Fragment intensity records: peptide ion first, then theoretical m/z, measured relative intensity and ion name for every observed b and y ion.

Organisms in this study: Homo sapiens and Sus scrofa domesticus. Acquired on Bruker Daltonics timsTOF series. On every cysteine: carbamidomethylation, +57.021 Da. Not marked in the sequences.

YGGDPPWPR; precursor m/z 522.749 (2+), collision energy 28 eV
221.092 47 b2
278.114 15 b3
393.140 43 b4
458.251 46 y3
490.193 26 b5
555.304 69 y4
652.357 100 y5
767.383 13 y6
773.325 48 b7
824.405 25 y7
881.426 33 y8

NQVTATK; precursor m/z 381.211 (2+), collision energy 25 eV
248.160 87 y2
319.198 61 y3
420.245 100 y4
519.314 49 y5
647.372 9 y6

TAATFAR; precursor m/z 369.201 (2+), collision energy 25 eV
244.129 28 b3
393.224 25 y3
494.272 31 y4
565.309 100 y5
636.346 56 y6

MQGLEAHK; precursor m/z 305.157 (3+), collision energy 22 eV
260.106 70 b2
284.172 100 y2
317.128 56 b3
355.209 73 y3
430.212 30 b4
484.251 96 y4
597.336 65 y5
654.357 44 y6

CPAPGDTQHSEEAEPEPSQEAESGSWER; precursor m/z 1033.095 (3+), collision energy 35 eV
329.128 54 b3
598.229 42 b6
655.259 92 b12^2
721.326 29 y6
755.299 63 b14^2
794.847 100 y14^2
921.406 37 y8

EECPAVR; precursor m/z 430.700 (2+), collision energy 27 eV
345.224 52 y3
442.277 100 y4
587.213 54 b5
602.308 75 y5
731.350 8 y6

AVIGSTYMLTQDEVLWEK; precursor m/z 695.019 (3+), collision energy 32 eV
462.235 52 y3
529.298 82 b6
574.285 52 y9^2
575.319 87 y4
630.827 51 y10^2
674.387 100 y5
692.361 32 b7
803.430 28 y6
823.402 48 b8
918.457 42 y7
936.486 38 b9
1147.563 24 y9
1165.592 57 b11
1280.619 28 b12

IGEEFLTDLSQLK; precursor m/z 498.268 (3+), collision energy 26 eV
429.198 38 b4
475.287 56 y4
576.266 63 b5
588.372 100 y5
689.350 46 b6
703.398 59 y6
804.446 32 y7